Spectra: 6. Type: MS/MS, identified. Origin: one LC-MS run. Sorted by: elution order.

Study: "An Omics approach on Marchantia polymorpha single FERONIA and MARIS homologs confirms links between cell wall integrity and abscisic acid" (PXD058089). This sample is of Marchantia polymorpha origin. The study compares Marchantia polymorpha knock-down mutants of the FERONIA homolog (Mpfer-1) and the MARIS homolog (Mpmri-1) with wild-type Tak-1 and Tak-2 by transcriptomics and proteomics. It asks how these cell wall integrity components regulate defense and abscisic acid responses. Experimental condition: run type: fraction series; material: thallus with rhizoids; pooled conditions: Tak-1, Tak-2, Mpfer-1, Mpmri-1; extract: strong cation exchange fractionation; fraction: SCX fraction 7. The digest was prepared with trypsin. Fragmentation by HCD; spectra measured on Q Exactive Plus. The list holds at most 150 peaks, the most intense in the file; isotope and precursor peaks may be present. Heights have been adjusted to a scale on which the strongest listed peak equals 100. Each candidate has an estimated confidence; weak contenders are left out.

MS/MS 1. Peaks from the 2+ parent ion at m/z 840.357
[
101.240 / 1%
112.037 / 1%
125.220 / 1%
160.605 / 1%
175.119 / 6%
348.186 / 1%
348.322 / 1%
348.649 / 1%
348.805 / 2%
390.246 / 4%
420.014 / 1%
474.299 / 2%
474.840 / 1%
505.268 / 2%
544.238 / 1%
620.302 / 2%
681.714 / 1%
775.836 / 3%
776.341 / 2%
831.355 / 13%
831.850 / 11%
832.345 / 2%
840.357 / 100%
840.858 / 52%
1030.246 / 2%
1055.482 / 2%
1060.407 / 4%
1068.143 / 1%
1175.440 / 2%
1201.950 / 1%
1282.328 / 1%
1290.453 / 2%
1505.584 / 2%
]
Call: EREETENGDDDSKR, probability 90%
Modified residues: none | Theoretical neutral mass: 1678.7030 Da | Precursor neutral mass: 1678.699 Da
Fragment matches: y(1) 175.119, y(3) 390.246, y(4) 505.268, b(4) 544.238, y(5) 620.302, y(13)^2 775.836, y(13)^2+i 776.341, precursor-18^2 831.355, precursor-18^2+i 831.850, precursor-18^2+2i 832.345, precursor^2 840.357, precursor^2+i 840.858, b(9) 1060.407, b(10) 1175.440, b(11) 1290.453, b(13) 1505.584

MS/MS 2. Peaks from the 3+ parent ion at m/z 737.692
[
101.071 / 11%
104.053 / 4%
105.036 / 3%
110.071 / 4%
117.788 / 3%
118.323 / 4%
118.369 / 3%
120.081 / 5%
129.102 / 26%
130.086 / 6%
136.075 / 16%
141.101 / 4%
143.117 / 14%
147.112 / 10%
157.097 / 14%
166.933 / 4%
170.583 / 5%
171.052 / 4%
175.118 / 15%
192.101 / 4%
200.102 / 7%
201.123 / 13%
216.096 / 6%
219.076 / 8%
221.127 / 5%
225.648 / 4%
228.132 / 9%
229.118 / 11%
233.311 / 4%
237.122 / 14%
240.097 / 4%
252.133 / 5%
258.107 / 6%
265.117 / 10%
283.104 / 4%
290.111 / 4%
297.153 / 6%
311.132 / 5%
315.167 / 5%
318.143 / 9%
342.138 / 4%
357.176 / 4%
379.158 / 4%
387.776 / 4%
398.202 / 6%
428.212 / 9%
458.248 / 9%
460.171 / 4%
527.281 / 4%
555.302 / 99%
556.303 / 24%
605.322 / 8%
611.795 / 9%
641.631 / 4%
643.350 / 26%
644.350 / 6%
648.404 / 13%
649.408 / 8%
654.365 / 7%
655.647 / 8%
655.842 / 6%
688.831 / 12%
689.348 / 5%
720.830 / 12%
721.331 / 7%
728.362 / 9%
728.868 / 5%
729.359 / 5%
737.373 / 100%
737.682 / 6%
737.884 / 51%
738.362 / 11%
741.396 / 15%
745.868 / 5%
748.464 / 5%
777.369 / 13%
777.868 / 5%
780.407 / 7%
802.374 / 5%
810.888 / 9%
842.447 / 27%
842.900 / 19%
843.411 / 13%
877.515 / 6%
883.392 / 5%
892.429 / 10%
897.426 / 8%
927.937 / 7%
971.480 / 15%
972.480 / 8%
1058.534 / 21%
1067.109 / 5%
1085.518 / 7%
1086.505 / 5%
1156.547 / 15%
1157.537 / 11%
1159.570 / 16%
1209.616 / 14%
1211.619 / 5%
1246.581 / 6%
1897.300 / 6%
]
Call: VEQAVMLAM(+15.99)AENQHPNGTVR, probability 99%
Modified residues: oxidation on M9 | Theoretical neutral mass: 2210.0572 Da | Precursor neutral mass: 2210.054 Da
Fragment matches: imm(Q) 101.071, imm(M) 104.053, imm(H) 110.071, y(1) 175.118, a(2) 201.123, b(2) 229.118, b(3) 357.176, b(4) 428.212, b(5) 527.281, y(11)^2 611.795, y(6) 643.350, y(6)+i 644.350, y(13)-64^2 688.831, y(13)^2 720.830, y(13)^2+i 721.331, y(14)^2 777.369, y(14)^2+i 777.868, y(7) 780.407, b(8) 842.447, y(15)^2 842.900, y(16)^2 892.429, y(17)^2 927.937, b(9)-18 971.480, b(9)-18+i 972.480
Probable second peptide in the scan: VGASTSETSVPPWR (2+), giving b(2) 157.097, b(3) 228.132, b(4) 315.167, y(3) 458.248, y(4) 555.302, y(5) 654.365, y(6) 741.396, y(10) 1159.570

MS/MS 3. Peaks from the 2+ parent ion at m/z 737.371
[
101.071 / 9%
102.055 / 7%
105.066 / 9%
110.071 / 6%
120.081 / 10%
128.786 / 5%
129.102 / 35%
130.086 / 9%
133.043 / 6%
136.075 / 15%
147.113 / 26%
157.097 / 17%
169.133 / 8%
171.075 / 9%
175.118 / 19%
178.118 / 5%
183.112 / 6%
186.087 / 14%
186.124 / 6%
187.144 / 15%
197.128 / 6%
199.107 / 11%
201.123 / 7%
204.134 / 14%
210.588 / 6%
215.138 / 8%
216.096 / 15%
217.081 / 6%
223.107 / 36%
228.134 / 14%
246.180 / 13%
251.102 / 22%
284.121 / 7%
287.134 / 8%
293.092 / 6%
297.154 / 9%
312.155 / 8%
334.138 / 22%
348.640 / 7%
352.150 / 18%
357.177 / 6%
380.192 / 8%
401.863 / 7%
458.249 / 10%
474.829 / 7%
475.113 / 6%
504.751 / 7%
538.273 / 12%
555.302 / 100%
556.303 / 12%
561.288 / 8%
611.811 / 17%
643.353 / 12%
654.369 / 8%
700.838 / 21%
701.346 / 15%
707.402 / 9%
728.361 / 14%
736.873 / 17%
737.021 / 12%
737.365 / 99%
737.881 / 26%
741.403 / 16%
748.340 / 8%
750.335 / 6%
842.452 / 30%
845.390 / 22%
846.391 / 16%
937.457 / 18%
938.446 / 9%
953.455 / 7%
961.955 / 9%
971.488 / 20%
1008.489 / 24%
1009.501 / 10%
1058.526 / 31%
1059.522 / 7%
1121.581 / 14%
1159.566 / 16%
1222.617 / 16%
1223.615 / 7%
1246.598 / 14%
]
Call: VGASTSETSVPPWR, probability 99%
Modified residues: none | Theoretical neutral mass: 1472.7260 Da | Precursor neutral mass: 1472.727 Da
Fragment matches: imm(E) 102.055, a(2) 129.102, b(2) 157.097, y(1) 175.118, internal GAS 216.096, b(3) 228.134, b(4)-18 297.154, y(3) 458.249, y(4)-17 538.273, y(4) 555.302, y(4)+i 556.303, y(5) 654.369, precursor-18^2 728.361, precursor^2 737.365, y(6) 741.403, y(7) 842.452, y(8) 971.488, y(9) 1058.526, y(9)+i 1059.522, y(10) 1159.566, y(11) 1246.598

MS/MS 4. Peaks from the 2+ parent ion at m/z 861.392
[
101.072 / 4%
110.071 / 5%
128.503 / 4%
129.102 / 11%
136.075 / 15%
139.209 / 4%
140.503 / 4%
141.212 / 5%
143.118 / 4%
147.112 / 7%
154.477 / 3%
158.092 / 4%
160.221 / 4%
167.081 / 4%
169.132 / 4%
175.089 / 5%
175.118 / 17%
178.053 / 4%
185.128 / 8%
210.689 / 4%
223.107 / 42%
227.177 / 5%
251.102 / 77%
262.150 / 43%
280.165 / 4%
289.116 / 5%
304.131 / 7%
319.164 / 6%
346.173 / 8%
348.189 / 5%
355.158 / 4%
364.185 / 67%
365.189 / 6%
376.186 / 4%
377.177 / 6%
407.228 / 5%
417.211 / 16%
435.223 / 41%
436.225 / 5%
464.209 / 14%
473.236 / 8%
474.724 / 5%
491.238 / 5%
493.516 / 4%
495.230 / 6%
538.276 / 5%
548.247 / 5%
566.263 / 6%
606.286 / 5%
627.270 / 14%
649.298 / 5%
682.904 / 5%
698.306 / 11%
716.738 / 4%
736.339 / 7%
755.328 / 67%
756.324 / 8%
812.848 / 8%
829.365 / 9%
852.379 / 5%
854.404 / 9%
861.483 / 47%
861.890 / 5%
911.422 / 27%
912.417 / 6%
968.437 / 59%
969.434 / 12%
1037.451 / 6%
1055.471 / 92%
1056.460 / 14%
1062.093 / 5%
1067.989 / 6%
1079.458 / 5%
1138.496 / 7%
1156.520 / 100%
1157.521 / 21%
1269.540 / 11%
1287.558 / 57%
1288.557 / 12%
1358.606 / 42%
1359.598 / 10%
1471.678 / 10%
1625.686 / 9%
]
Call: SYLAMTSGGVGAYSDSR, probability 99%
Modified residues: none | Theoretical neutral mass: 1720.7726 Da | Precursor neutral mass: 1720.769 Da
Fragment matches: imm(Y) 136.075, y(1)-17 158.092, y(1) 175.118, internal LA 185.128, a(2) 223.107, b(2) 251.102, y(2) 262.150, internal AMT 304.131, b(3)-18 346.173, internal YLA 348.189, b(3) 364.185, b(3)+i 365.189, y(3) 377.177, a(4) 407.228, b(4)-18 417.211, b(4) 435.223, b(4)+i 436.225, y(4) 464.209, b(5)-18 548.247, b(5) 566.263, y(5) 627.270, b(6)-18 649.298, y(6) 698.306, y(15)^2 736.339, y(7) 755.328, precursor-18^2 852.379, y(8) 854.404, y(9) 911.422, y(9)+i 912.417, y(10) 968.437, y(10)+i 969.434, y(11)-18 1037.451, y(11) 1055.471, y(12) 1156.520, y(12)+i 1157.521, y(13)-18 1269.540, y(13) 1287.558, y(13)+i 1288.557, y(14) 1358.606, y(14)+i 1359.598, y(15) 1471.678

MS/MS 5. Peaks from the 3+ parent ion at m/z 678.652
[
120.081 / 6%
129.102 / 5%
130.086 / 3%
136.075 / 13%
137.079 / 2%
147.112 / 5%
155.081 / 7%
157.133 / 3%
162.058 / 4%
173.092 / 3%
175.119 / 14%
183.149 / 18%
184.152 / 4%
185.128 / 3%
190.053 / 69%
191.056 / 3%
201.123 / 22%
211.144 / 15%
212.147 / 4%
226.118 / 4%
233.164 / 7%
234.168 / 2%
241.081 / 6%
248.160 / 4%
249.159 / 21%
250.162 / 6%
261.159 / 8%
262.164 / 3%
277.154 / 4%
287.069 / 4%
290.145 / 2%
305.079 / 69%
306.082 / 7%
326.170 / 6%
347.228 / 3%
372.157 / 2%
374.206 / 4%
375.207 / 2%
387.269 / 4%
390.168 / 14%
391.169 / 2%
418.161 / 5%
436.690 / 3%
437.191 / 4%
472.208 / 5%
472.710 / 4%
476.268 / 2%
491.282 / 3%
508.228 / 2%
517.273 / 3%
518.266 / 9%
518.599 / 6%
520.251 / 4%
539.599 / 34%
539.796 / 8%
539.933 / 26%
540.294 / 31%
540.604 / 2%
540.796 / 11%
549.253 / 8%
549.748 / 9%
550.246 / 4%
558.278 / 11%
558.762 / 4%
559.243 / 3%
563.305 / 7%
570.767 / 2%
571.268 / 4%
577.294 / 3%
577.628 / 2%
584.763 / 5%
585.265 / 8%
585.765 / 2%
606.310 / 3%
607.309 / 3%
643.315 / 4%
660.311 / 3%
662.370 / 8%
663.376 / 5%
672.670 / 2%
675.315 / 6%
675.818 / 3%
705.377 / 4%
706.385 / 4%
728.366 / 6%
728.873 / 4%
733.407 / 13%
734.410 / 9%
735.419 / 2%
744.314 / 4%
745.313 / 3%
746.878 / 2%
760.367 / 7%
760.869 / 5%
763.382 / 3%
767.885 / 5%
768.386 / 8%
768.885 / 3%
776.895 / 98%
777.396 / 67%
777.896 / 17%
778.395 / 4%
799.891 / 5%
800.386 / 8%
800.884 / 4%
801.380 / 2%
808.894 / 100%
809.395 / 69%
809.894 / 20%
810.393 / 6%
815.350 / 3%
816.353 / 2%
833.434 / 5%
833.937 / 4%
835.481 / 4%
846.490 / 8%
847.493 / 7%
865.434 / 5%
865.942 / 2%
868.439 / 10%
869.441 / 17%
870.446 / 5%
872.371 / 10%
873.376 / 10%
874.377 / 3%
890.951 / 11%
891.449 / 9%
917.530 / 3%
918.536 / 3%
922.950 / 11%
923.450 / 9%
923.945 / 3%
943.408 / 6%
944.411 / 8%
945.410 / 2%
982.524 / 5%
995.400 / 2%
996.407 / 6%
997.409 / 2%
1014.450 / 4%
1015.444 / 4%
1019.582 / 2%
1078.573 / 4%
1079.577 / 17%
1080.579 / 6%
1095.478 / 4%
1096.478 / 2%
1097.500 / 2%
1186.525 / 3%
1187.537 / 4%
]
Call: (+42.01)-M(+15.99)DIPGLHDM(+15.99)DRYELVR, probability 99%
Modified residues: acetylation on the N-terminus, oxidation on M1 and oxidation on M9 | Theoretical neutral mass: 2032.9346 Da | Precursor neutral mass: 2032.934 Da
Fragment matches: imm(Y) 136.075, imm(Y)+i 137.079, a(1) 162.058, y(1) 175.119, b(1) 190.053, b(1)+i 191.056, b(2)-64 241.081, b(2)-18 287.069, b(2) 305.079, b(2)+i 306.082, internal DIP 326.170, y(3) 387.269, a(3) 390.168, a(3)+i 391.169, b(3) 418.161, internal PGLHD 520.251, y(13)^3 539.599, y(13)^3+i 539.933, y(14)^3 577.294, y(14)^3+i 577.628, y(10)-64^2 643.315, y(10)^2 675.315, y(10)^2+i 675.818, y(12)-64^2 728.366, y(12)-64^2+i 728.873, y(12)^2 760.367, y(12)^2+i 760.869, y(13)-64^2 776.895, y(13)-64^2+i 777.396, y(13)-64^2+2i 777.896, y(13)-64^2+3i 778.395, y(13)-18^2 799.891, y(13)-17^2 800.386, y(13)-17^2+i 800.884, y(13)-17^2+2i 801.380, y(13)^2 808.894, y(13)^2+i 809.395, y(13)^2+2i 809.894, y(13)^2+3i 810.393, y(14)-64^2 833.434, y(14)-64^2+i 833.937, y(6) 835.481, y(14)^2 865.434, y(14)^2+i 865.942, b(14)-17^2 872.371, y(15)-64^2 890.951, y(15)-64^2+i 891.449, y(15)^2 922.950, y(15)^2+i 923.450, y(15)^2+2i 923.945

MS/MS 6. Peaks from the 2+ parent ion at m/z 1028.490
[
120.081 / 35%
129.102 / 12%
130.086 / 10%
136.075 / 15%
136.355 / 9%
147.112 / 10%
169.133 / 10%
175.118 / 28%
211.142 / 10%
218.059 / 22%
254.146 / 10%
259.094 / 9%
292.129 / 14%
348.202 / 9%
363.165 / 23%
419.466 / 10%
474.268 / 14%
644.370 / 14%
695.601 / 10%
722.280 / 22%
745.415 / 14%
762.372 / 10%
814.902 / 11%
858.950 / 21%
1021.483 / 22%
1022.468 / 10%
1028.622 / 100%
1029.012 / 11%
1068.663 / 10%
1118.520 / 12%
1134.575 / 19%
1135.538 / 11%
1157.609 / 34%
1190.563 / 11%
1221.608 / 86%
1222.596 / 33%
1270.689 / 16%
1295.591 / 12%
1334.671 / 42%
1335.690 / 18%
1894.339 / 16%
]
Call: GC(+57.02)FDELISLM(+15.99)ETGLGLER, probability 99%
Modified residues: carbamidomethylation on C2 and oxidation on M10 | Theoretical neutral mass: 2054.9653 Da | Precursor neutral mass: 2054.965 Da
Fragment matches: imm(F) 120.081, y(1) 175.118, b(2) 218.059, y(4) 474.268, y(6) 644.370, b(6) 722.280, y(7) 745.415, y(9) 1021.483, b(10)-64 1118.520, y(10) 1134.575, y(11)-64 1157.609, y(11) 1221.608, y(12)-64 1270.689